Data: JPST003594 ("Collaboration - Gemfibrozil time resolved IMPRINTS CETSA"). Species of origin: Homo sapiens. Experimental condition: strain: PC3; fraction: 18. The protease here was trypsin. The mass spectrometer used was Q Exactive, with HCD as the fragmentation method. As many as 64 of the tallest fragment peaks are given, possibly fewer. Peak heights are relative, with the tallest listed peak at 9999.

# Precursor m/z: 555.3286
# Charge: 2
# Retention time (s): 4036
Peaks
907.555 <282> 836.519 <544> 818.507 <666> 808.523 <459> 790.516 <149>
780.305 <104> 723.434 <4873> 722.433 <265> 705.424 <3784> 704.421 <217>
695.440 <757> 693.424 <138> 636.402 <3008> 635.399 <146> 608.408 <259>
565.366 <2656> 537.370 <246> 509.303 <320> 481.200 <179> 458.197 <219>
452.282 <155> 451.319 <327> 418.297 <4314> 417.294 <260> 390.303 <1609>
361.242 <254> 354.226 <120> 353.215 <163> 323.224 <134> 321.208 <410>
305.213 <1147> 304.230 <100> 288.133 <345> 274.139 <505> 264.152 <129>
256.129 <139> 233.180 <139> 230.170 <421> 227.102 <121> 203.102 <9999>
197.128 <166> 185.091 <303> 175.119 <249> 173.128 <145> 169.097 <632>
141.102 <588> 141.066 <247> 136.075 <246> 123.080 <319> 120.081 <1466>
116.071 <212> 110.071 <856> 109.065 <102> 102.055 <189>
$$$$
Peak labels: Imm-F (120.081); int. AP-28 (141.102); int. AP (169.097); y2-18 (185.091); y2 (203.102); y3-18 (256.129); y3 (274.139); intact tag (305.213); a1 (390.303); b1 (418.297); a2 (537.370); b2 (565.366); a3 (608.408); b3 (636.402); a4 (695.440); b4-18 (705.424); b4 (723.434); a5 (808.523); b5-18 (818.507); b5 (836.519); b6 (907.555)
Top hit: [TMTpro]-IFASIAPS
Probability correct: 99%
Error: -2.4 ppm
Bonds covered: 6 of 7
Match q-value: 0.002
Protein: DNA replication licensing factor MCM2 (MCM2, P49736)
Position in protein: 477-484
Neutral mass: 1108.643 Da
Cleavage: one end was not made by the enzyme